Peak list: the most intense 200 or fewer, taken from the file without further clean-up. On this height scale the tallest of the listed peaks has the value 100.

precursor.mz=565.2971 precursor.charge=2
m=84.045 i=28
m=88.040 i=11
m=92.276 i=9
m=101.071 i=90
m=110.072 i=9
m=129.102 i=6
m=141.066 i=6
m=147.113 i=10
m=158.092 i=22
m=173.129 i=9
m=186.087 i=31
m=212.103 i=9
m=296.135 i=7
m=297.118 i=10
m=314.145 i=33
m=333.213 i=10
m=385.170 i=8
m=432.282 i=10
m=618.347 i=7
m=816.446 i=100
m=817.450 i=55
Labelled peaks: 147.113 [y(1) +K]; 333.213 [y(3) +SV]; 432.282 [y(4) +V]; 618.347 [y(6) +GE]; 816.446 [y(8) +PT]; 186.087 [b(2) +NA]; 314.145 [b(3) +Q]; 129.102 [y(1)-H2O]; 296.135 [b(3)-H2O]; 297.118 [b(3)-NH3]; 158.092 [a(2)]; 385.170 [internal-PTGE]; 84.045 [imm. E-H2O]; 101.071 [imm. Q]; 817.450 [y(8) M+1]
Putative peptide: NAQPTGEVSVK [99%]
Modified residues: none; Elemental formula: C47H80N14O18; Bonds covered: 6 of 10; Neutral mass: 1128.580 Da

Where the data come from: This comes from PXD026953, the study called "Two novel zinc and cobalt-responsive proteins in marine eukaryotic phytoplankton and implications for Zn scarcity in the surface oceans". Experimental condition: organism: Thalassiosira pseudonana; strain: CCMP1335; material: whole cells; treatment: zinc added (no cobalt); time: log phase; medium: EDTA-buffered trace metal seawater medium. Peptides were produced with trypsin as the protease. Spectra were acquired on Q Exactive.